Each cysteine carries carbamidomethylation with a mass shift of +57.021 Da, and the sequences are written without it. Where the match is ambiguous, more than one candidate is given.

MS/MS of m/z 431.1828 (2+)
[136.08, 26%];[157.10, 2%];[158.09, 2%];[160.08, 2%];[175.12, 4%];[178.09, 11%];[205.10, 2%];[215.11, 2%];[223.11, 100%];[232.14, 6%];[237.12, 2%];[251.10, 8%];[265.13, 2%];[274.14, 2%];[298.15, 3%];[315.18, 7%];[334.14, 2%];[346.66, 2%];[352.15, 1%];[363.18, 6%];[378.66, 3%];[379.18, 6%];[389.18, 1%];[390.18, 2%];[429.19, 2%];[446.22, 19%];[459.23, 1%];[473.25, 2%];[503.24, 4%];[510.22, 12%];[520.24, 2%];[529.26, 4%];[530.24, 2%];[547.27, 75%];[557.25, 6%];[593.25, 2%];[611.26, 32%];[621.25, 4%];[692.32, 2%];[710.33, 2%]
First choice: SYTMM(ox)GR
Match probability: 55%
Runners-up: SYTM(ox)MGR (confidence 45%)
Protein: Kinesin-like protein KIF1C (KIF1C, O43896); Protein positions: 104-110; Taxon: Homo sapiens; Observed mass: 860.351 Da
Fragment matches, assuming the first:
[136.08, 26%] Imm-Y;[157.10, 2%] none;[158.09, 2%] y(1)-17;[160.08, 2%] none;[175.12, 4%] y(1);[178.09, 11%] none;[205.10, 2%] none;[215.11, 2%] y(2)-17;[223.11, 100%] a(2);[232.14, 6%] y(2);[237.12, 2%] none;[251.10, 8%] b(2);[265.13, 2%] none;[274.14, 2%] none;[298.15, 3%] none;[315.18, 7%] y(3)-64;[334.14, 2%] b(3)-18;[346.66, 2%] none;[352.15, 1%] b(3);[363.18, 6%] none;[378.66, 3%] y(6)-18^2;[379.18, 6%] y(3);[389.18, 1%] none;[390.18, 2%] none;[429.19, 2%] none;[446.22, 19%] y(4)-64;[459.23, 1%] none;[473.25, 2%] none;[503.24, 4%] none;[510.22, 12%] y(4);[520.24, 2%] none;[529.26, 4%] none;[530.24, 2%] none;[547.27, 75%] y(5)-64;[557.25, 6%] none;[593.25, 2%] y(5)-18;[611.26, 32%] y(5);[621.25, 4%] none;[692.32, 2%] none;[710.33, 2%] y(6)-64

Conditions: The digesting enzyme was trypsin. The instrument was Orbitrap Fusion.